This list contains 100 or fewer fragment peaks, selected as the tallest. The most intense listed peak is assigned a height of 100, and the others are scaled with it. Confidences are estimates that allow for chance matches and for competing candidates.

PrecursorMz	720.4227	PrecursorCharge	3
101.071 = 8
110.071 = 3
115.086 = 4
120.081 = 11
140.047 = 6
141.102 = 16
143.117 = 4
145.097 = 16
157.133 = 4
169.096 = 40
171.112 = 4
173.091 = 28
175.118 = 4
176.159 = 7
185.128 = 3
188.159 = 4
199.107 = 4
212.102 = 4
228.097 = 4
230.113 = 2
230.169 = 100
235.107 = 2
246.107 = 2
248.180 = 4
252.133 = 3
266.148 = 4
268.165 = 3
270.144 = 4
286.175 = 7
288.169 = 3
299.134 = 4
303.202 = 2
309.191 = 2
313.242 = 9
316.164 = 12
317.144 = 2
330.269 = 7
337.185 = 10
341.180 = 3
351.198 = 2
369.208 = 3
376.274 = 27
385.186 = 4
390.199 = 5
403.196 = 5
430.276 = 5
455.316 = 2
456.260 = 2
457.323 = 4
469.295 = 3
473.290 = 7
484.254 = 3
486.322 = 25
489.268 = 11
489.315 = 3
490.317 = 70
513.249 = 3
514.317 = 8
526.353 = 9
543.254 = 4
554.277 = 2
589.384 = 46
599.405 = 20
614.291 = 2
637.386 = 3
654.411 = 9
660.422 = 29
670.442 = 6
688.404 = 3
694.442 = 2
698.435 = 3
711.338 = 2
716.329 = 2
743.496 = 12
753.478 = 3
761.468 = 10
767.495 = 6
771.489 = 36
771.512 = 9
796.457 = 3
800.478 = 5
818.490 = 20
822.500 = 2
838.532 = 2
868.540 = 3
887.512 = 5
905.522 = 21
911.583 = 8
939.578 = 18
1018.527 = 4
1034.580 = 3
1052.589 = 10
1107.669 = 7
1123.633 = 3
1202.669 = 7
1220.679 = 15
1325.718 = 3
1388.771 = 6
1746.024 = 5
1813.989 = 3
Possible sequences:
1. TAIQK[+229.1629]PAPAFSGTAVNK[+229.1629] (almost certain)
Modified residues: a TMT 6/10/11-plex tag on K5 and a TMT 6/10/11-plex tag on K17 | Chemical formula: C92[13C]8H165N23[15N]2O27 | Calculated mass: 2158.2516 Da | Error: -2.5 ppm | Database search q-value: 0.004 | Protein match: thioredoxin-dependent peroxiredoxin (NEMVEDRAFT_v1g198315, A7RK73) | Protein positions: 4-20 | Protein's organism: Nematostella vectensis | Neutral mass: 2158.246 Da
Peak identities: 376.274 is y1 | 490.317 is y2 | 589.384 is y3 | 660.422 is y4 | 761.468 is y5 | 818.490 is y6 | 905.522 is y7 | 1052.589 is y8 | 1123.633 is y9 | 1220.679 is y10 | 1388.771 is y12 | 1746.024 is y13 | 173.091 is b2 | 286.175 is b3 | 771.489 is b5 | 868.540 is b6 | 939.578 is b7 | 1107.669 is b9 | 473.290 is y2-NH3 | 800.478 is y6-H2O | 887.512 is y7-H2O | 1034.580 is y8-H2O | 1202.669 is y10-H2O | 268.165 is b3-H2O | 753.478 is b5-H2O | 145.097 is a2 | 743.496 is a5 | 911.583 is a7 | 141.102 is internal PA-CO | 143.117 is internal AV-CO | 157.133 is internal AI-CO | 169.096 is internal PA | 171.112 is internal AV | 185.128 is internal AI | 212.102 is internal GTA-H2O | 228.097 is internal SGT-H2O | 230.113 is internal GTA | 235.107 is internal FS | 246.107 is internal SGT | 266.148 is internal PAP | 316.164 is internal PAF | 317.144 is internal SGTA | 337.185 is internal PAPA | 403.196 is internal PAFS | 455.316 is internal K[+229.1629]P | 484.254 is internal PAPAF | 486.322 is internal QK[+229.1629] | 526.353 is internal K[+229.1629]PA | 599.405 is internal IQK[+229.1629] | 654.411 is internal QK[+229.1629]PA | 670.442 is internal AIQK[+229.1629] | 101.071 is Imm-Q | 120.081 is Imm-F | 230.169 is tag ion

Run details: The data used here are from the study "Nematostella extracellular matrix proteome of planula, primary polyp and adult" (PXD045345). The sample under study is from Nematostella vectensis. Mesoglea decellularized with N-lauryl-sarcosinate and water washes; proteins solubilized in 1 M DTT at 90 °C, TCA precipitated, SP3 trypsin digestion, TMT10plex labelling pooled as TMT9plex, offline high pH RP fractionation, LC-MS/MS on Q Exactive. Conditions of this sample: material: decellularized mesoglea (extracellular matrix). Digestion enzyme: trypsin. Instrument of acquisition: Q Exactive.